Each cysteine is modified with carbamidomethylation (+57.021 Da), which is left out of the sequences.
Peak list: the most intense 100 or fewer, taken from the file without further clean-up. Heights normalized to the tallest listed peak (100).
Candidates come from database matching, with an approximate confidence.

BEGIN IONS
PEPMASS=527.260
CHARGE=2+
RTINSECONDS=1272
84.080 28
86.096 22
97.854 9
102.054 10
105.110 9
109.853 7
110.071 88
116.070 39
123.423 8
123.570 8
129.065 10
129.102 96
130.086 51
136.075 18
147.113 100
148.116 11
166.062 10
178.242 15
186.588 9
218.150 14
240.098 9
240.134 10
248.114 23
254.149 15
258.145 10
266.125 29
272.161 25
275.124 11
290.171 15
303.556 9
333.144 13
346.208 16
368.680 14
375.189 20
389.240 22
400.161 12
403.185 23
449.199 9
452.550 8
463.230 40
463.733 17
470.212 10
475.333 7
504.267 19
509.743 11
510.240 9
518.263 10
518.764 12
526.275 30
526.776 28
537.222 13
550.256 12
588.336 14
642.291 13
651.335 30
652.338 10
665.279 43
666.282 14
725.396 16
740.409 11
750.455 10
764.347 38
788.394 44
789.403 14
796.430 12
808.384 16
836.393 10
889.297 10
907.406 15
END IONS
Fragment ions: y1 at 147.113 | y2 at 290.171 | y3 at 389.240 | y4 at 504.267 | y5 at 651.335 | y6 at 788.394 | y7^2+ at 463.230 | b2 at 129.065 | b3 at 266.125 | b4 at 403.185 | b5 at 550.256 | b6 at 665.279 | b6^2+ at 333.144 | b7 at 764.347 | b8 at 907.406 | y1-H2O at 129.102 | y1-NH3 at 130.086 | y2-H2O at 272.161 | b3-H2O at 248.114 | a4 at 375.189 | int. HH at 275.124 | int. HFD at 400.161 | int. HHFD at 537.222 | imm K-NH3 at 84.080 | imm H at 110.071 | y1 M+1 at 148.116 | y7^2+ M+1 at 463.733 | y5 M+1 at 652.338 | b6 M+1 at 666.282 | y6 M+1 at 789.403
Call: GAHHFDVE(+14.02)K, 90%
Modifications: methylation on E8
Species: Prevotella intermedia
Neutral mass: 1052.505 Da

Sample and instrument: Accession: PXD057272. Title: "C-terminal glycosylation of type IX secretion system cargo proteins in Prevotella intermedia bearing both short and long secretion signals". The sample under study is from Prevotella intermedia ATCC 25611 = DSM 20706. Proteins were cut into peptides with trypsin. The instrument was Orbitrap Fusion Lumos.